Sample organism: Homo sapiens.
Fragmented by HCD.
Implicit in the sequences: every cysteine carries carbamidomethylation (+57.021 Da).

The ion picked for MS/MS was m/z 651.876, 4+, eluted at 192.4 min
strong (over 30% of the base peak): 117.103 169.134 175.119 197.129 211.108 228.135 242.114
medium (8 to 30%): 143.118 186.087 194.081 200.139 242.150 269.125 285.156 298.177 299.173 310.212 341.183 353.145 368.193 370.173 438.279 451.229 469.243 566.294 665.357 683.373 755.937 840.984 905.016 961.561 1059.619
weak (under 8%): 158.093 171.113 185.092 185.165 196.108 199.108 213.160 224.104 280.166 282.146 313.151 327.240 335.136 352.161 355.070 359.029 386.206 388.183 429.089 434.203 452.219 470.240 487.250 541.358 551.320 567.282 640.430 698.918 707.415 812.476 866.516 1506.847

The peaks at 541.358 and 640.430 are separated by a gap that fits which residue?
Gap of 99.072 observed, consistent with residue mass 99.068 for valine (V).

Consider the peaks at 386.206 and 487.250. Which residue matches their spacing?
The step is 101.044; threonine (T) has residue mass 101.048 and matches it.

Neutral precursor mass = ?
2603.475 Da; that is (m/z − 1.00728) times 4.

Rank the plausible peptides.
VQGTTPVLQGLNGAVFRPEVPLRR (0.99)

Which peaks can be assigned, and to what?
228.14	b2
175.12	y1
169.13	int(PV-CO)
197.13	int(PV)
211.11	b2-NH3
310.21	int(PVL)
285.16	b3
469.24	b5-H2O
961.56	y17 2+
242.15	int(LQ)
298.18	int(TPV)
840.98	y15 2+
186.09	int(QG)
905.02	y16 2+
200.14	a2
683.37	b7
665.36	b7-H2O
755.94	y13 2+
299.17	int(LQG)
1059.62	y19 2+
566.29	b6-H2O
143.12	int(GL-CO)
368.19	b4-H2O
640.43	y5
171.11	int(GL)
280.17	int(TPV-H2O)
199.11	int(TP)
567.28	b6-NH3
487.25	b5
185.17	int(VL-CO)
386.21	b4
698.92	y12 2+
158.09	y1-NH3
866.52	y7
213.16	int(VL)
388.18	int(QGTT)
812.48	y14 2+
541.36	y4

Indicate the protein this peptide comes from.
D-3-phosphoglycerate dehydrogenase (PHGDH, O43175), residues 438 to 461.